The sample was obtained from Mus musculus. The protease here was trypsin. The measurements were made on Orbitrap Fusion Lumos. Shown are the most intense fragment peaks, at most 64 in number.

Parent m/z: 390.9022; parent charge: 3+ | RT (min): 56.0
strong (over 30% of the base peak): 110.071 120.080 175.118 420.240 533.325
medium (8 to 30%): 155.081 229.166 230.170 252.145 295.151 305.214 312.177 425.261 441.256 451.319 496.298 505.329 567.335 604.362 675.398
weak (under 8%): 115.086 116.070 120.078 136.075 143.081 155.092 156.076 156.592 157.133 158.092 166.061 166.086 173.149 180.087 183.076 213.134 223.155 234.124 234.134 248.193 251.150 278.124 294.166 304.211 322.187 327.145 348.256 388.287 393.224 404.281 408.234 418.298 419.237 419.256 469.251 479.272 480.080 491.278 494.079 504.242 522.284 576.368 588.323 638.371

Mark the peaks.
* 175.118 = y1
* 312.177 = y2
* 156.592 = y2++
* 425.261 = y3
* 213.134 = y3++
* 496.298 = y4
* 567.335 = y5
* 638.371 = y6
* 420.240 = b1
* 533.325 = b2
* 604.362 = b3
* 675.398 = b4
* 158.092 = y1-NH3
* 294.166 = y2-H2O
* 295.151 = y2-NH3
* 408.234 = y3-NH3
* 479.272 = y4-NH3
* 505.329 = a2
* 576.368 = a3
* 115.086 = int. AA-CO
* 143.081 = int. AA
* 223.155 = int. IH-CO
* 251.150 = int. IH
* 322.187 = int. AIH
* 393.224 = int. AAIH
* 110.071 = imm. H
* 305.214 = cleaved tag

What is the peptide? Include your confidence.
[TMTpro]-DLAAAIHR
Match confidence: firm, 99%

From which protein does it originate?
Probable arginine--tRNA ligase, mitochondrial (Rars2, Q3U186), residues 326 to 333.

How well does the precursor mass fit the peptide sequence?
Expected m/z 390.9020; deviation +0.5 ppm.

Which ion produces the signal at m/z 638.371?
m/z 638.371 is y6: the last 6 residues (AAAIHR), charge 1+.